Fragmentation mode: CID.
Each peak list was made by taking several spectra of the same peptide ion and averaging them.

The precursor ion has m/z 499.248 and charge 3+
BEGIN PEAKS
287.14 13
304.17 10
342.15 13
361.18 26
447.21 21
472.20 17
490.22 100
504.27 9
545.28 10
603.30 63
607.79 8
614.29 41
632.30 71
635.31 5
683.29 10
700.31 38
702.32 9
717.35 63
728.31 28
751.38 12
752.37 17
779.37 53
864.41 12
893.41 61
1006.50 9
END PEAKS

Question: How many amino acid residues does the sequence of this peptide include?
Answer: Residue count: 13.

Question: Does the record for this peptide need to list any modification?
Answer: No, none to report.

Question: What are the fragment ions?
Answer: 287.14 b2-NH3 | 304.17 b2 | 361.18 y3 | 447.21 b8^2+ | 472.20 y4-H2O | 490.22 y4 | 545.28 b5 | 603.30 y5 | 614.29 b6-H2O | 632.30 b6 | 700.31 y6-NH3 | 717.35 y6 | 751.38 a7 | 779.37 b7 | 864.41 y7 | 893.41 b8 | 1006.50 b9

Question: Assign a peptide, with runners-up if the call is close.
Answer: FRPGSSFNIEDAR
Probability correct: 99%

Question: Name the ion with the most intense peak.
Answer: The ion y4 accounts for m/z 490.22: the last 4 residues (EDAR), charge 1+.

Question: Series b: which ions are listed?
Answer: b2, b5, b6, b7, b8 and b9.

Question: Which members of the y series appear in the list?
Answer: y3, y4, y5, y6 and y7.

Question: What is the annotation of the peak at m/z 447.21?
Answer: Identity of m/z 447.21: b8^2+ - the first 8 residues (FRPGSSFN), charge 2+.